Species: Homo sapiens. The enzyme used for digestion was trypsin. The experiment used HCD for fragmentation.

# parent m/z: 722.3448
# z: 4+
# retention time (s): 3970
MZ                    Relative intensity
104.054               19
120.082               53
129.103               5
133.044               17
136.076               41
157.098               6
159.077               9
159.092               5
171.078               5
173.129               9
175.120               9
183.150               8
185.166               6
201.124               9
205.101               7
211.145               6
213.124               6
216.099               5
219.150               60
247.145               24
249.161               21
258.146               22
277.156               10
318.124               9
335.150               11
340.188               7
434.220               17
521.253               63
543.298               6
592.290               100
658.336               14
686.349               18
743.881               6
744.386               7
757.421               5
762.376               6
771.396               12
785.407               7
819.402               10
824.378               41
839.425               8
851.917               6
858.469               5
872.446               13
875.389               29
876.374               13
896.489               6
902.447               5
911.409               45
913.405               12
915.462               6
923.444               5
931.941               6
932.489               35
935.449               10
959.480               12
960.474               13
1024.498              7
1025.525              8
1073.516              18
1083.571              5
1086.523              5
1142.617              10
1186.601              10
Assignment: FVSENKNLPIENTTDC[+57.0215]LSTMASVC[+57.0215]R (99%)
Modifications: carbamidomethylation on C16 and carbamidomethylation on C24
Theoretical neutral mass: 2885.3358 Da
Matched intensity: 66%
Protein match: CYFIP-related Rac1 interactor B (CYRIB, Q9NUQ9)
Protein positions: 208-232
Taxon: Homo sapiens
Order not fixed by the main ion series: F1-V2, S3-N7, P9-I10, E11-T13, T14-D15, T19-M20
Identified fragments: y1 175.120, y2 335.150, y3 434.220, y4 521.253, y5 592.290, y7 824.378, y8 911.409, y9 1024.498, b2 247.145, b7 819.402, b8 932.489, b10 1142.617, b13 2+ 743.881, b15 2+ 851.917, b16 2+ 931.941, y2-NH3 318.124, b8-NH3 915.462, b14-H2O 2+ 785.407, b19-H2O 2+ 1073.516, a2 219.150, internal-AS 159.077, internal-LS-CO 173.129, internal-LP-CO 183.150, internal-LS 201.124, internal-LP 211.145, internal-NT 216.099, internal-ASV 258.146, internal-PIE 340.188, imm M 104.054, imm F 120.082, imm C(cam) 133.044, b13 2+ isotope 744.386